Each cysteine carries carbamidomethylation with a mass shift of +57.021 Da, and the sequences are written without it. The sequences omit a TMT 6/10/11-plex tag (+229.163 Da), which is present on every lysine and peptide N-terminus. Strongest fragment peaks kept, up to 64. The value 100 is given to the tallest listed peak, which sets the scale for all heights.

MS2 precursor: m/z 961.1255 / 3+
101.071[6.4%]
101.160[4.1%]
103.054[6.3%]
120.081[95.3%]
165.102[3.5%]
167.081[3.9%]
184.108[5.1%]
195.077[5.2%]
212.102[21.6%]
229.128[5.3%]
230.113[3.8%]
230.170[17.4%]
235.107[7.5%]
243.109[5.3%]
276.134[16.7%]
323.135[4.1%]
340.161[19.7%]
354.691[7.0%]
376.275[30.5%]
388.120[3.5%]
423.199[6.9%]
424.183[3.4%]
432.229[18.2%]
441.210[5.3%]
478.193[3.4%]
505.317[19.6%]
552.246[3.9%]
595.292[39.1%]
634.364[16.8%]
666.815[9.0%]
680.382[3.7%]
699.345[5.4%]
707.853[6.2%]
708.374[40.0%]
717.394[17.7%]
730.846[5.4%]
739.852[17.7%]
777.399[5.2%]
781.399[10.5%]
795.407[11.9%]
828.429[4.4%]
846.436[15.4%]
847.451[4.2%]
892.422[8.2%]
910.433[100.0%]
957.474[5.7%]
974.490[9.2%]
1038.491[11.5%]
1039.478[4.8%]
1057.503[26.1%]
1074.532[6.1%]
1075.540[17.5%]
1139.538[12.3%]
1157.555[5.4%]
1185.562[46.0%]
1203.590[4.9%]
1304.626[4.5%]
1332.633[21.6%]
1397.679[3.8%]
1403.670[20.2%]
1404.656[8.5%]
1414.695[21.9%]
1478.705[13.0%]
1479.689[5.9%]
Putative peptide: SDYISDFQFAPNQTQEM[Oxidation]EEK (98%)
Molecular formula: C120[13C]8H191N27[15N]2O44S; Mass error: +0.6 ppm; Backbone bonds with an ion: 15 of 19; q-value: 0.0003; Taxon: Gallus gallus; Observed mass: 2880.355 Da; Order taken from the database: S1-D2, P11-Q13, Q15-E16
Interpreted peaks: 376.275 y1+, 505.317 y2+, 634.364 y3+, 781.399 y4+, 1038.491 y6+, 1139.538 y7+, 1478.705 y10+, 739.852 y10++, 432.229 b2+, 595.292 b3+, 708.374 b4+, 795.407 b5+, 910.433 b6+, 1057.503 b7+, 1185.562 b8+, 1332.633 b9+, 1403.670 b10+, 717.394 y4-CH4SO+, 846.436 y5-CH4SO+, 1075.540 y7-CH4SO+, 1414.695 y10-CH4SO+, 707.853 y10-CH4SO++, 730.846 y10-H2O++, 777.399 b5-H2O+, 892.422 b6-H2O+, 680.382 a4+, 184.108 int. PN-CO, 212.102 int. PN, 230.113 int. QT, 243.109 int. NQ, 276.134 int. FQ, 340.161 int. PNQ, 423.199 int. FQF, 441.210 int. PNQT, 478.193 int. SDFQ, 101.071 imm. Q, 120.081 imm. F, 230.170 intact tag

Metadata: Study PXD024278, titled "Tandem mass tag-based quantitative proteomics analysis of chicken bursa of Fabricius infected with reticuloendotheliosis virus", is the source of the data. The sample material stems from Gallus gallus. Experimental condition: strain: specific-pathogen-free chicken; material: bursa of Fabricius; fraction: 5. The proteins had been digested by trypsin. Spectra from Q Exactive Plus, fragmentation method HCD.